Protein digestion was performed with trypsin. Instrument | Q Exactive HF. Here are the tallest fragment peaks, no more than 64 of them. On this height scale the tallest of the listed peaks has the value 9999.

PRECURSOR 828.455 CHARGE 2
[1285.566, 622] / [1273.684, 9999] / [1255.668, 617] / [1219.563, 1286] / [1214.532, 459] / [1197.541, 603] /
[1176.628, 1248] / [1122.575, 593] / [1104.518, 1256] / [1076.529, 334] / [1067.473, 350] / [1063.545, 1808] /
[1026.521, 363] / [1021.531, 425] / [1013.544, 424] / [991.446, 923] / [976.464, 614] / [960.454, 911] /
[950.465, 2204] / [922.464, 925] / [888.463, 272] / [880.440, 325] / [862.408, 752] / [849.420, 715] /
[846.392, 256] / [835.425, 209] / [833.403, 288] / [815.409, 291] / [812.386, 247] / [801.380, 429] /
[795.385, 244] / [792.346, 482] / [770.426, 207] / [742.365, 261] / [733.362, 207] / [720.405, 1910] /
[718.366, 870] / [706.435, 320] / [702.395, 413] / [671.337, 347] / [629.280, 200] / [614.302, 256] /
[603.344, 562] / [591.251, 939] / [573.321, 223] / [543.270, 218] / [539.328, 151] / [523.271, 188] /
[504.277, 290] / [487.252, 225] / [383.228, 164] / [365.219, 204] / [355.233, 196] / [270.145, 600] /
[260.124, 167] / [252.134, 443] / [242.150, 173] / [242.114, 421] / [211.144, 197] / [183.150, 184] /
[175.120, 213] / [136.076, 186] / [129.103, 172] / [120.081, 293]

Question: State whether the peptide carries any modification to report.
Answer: Negative.

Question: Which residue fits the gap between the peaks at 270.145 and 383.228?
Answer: The residue matching the gap of 113.083 is leucine or isoleucine (L/I), residue mass 113.084.

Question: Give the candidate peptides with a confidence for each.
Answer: APTLPLLTMDVQGATK
Confidence: 99%

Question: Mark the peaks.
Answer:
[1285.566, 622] none / [1273.684, 9999] y_12 / [1255.668, 617] y_12-H2O / [1219.563, 1286] none / [1214.532, 459] none / [1197.541, 603] none /
[1176.628, 1248] y_11 / [1122.575, 593] none / [1104.518, 1256] none / [1076.529, 334] none / [1067.473, 350] none / [1063.545, 1808] y_10 /
[1026.521, 363] none / [1021.531, 425] none / [1013.544, 424] none / [991.446, 923] none / [976.464, 614] none / [960.454, 911] none /
[950.465, 2204] y_9 / [922.464, 925] none / [888.463, 272] none / [880.440, 325] none / [862.408, 752] none / [849.420, 715] y_8 /
[846.392, 256] none / [835.425, 209] none / [833.403, 288] none / [815.409, 291] none / [812.386, 247] none / [801.380, 429] none /
[795.385, 244] none / [792.346, 482] none / [770.426, 207] none / [742.365, 261] none / [733.362, 207] none / [720.405, 1910] none /
[718.366, 870] y_7 / [706.435, 320] none / [702.395, 413] none / [671.337, 347] none / [629.280, 200] none / [614.302, 256] none /
[603.344, 562] y_6 / [591.251, 939] none / [573.321, 223] none / [543.270, 218] none / [539.328, 151] none / [523.271, 188] y_10-H2O++ /
[504.277, 290] y_5 / [487.252, 225] y_5-NH3 / [383.228, 164] b_4 / [365.219, 204] b_4-H2O / [355.233, 196] a_4 / [270.145, 600] b_3 /
[260.124, 167] none / [252.134, 443] b_3-H2O / [242.150, 173] a_3 / [242.114, 421] none / [211.144, 197] internal-LP / [183.150, 184] internal-LP-CO /
[175.120, 213] none / [136.076, 186] none / [129.103, 172] y_1-H2O / [120.081, 293] none

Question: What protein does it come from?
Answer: NLE (NUC135) domain-containing protein (TGVEG_309950, A0A125YLJ6, Toxoplasma gondii), residues 545 to 560 (other genes whose proteins hold it: 1).

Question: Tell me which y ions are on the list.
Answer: y5, y6, y7, y8, y9, y10, y11 and y12.

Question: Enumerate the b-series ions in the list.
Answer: b3 and b4.

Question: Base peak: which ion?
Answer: m/z 1273.684: y_12, the last 12 residues (PLLTMDVQGATK), charge 1+.